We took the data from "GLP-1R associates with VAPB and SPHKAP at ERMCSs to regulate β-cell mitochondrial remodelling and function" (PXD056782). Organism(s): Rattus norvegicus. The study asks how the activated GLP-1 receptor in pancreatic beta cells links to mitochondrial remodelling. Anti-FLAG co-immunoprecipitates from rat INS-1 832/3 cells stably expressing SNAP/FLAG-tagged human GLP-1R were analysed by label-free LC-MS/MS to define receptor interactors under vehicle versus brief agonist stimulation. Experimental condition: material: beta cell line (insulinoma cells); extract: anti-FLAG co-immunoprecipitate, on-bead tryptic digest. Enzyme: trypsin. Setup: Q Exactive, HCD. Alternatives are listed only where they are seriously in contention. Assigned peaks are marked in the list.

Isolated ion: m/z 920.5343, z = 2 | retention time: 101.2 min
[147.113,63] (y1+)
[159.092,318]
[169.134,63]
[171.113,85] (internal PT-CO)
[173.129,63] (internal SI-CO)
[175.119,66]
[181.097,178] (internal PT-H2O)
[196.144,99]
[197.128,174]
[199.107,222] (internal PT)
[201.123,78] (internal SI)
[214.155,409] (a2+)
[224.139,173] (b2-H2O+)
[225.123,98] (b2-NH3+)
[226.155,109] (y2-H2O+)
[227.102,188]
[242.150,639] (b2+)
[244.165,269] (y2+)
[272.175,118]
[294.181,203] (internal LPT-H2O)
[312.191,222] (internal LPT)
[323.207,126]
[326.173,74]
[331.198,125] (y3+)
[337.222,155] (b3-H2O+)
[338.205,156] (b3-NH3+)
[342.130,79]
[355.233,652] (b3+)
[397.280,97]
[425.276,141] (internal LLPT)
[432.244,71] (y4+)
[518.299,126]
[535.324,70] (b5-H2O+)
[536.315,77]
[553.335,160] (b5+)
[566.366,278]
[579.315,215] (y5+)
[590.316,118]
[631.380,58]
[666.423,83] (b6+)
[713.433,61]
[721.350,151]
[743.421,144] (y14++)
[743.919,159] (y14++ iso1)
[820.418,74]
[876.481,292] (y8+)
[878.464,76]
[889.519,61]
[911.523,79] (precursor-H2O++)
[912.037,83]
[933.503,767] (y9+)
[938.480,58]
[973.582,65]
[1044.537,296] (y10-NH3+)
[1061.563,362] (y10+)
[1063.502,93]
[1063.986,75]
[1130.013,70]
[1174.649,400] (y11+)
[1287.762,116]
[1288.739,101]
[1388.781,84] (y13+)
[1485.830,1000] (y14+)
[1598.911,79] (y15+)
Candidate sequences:
#1 QLLPTLLQGPSIFTSPK | high, 99%
Theoretical neutral mass: 1839.0506 Da
Precursor error: +1.9 ppm
Bonds covered: 13 of 16
Organism: Rattus norvegicus
Precursor neutral mass: 1839.054 Da